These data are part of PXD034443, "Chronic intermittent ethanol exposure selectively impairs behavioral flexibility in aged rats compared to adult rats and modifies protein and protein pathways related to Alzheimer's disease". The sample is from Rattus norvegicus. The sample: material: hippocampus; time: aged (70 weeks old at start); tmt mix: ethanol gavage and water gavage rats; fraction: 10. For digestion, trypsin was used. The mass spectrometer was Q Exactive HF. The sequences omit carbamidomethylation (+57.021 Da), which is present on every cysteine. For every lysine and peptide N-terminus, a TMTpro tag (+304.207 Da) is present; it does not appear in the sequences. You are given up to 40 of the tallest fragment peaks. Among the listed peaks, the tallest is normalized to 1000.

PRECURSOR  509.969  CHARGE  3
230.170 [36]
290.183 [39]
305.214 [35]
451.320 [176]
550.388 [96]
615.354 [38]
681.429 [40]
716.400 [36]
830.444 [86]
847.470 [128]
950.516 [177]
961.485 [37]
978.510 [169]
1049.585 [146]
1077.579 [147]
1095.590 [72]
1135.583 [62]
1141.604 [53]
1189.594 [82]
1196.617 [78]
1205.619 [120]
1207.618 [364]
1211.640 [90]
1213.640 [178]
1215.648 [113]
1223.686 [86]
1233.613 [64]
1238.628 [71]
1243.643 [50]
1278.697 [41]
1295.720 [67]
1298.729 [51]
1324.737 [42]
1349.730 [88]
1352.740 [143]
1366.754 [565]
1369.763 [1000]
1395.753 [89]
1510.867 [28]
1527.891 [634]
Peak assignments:
m/z 451.320: y1
m/z 550.388: y2
m/z 681.429: y3
m/z 847.470: b5
m/z 978.510: b6
m/z 1077.579: b7
m/z 615.354: b3-NH3
m/z 716.400: b4-NH3
m/z 830.444: b5-NH3
m/z 961.485: b6-NH3
m/z 950.516: a6
m/z 1049.585: a7
m/z 1527.891: parent
m/z 305.214: intact tag
Candidates:
1. RGNTNMVK - high
Molecular formula: C52[13C]14H116N16[15N]4O18S
Calculated monoisotopic mass: 1526.8848 Da
Bonds covered: 3 of 7
Neutral mass: 1526.885 Da
Residues the ladder does not order: R1-N5